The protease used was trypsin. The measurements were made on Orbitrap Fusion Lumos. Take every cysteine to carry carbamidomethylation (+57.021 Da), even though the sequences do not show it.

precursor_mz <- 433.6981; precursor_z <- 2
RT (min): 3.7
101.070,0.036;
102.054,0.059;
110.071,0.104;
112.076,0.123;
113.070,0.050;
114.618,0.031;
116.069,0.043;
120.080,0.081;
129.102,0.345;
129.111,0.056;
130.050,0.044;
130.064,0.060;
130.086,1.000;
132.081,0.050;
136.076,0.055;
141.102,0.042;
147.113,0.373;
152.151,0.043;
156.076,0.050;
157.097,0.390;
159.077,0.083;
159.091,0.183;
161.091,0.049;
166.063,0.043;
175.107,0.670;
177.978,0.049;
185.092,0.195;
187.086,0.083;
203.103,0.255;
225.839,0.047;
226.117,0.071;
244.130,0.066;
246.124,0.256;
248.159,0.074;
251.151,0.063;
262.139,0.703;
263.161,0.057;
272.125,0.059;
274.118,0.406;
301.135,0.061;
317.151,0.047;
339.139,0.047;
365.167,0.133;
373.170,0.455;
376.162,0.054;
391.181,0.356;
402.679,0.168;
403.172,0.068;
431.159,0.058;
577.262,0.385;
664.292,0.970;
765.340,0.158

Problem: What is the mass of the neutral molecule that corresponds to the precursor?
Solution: 865.382 Da, from (m/z − 1.00728) × 2.

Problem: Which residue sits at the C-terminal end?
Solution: Residue: lysine (K).

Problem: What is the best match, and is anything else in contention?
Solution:
1. TTSWEDK, probability 0.99

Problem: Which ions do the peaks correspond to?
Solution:
- y1, 147.113
- y2, 262.139
- y3, 391.181
- y4, 577.262
- y5, 664.292
- y6, 765.340
- b2, 203.103
- y1-H2O, 129.102
- y1-NH3, 130.086
- y2-H2O, 244.130
- y3-H2O, 373.170
- b2-H2O, 185.092
- b3-H2O, 272.125
- a2, 175.107
- internal-SW-CO, 246.124
- internal-SW, 274.118
- immonium E, 102.054
- immonium W, 159.091

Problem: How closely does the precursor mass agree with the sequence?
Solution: The computed m/z is 433.6982; the error is therefore -0.1 ppm.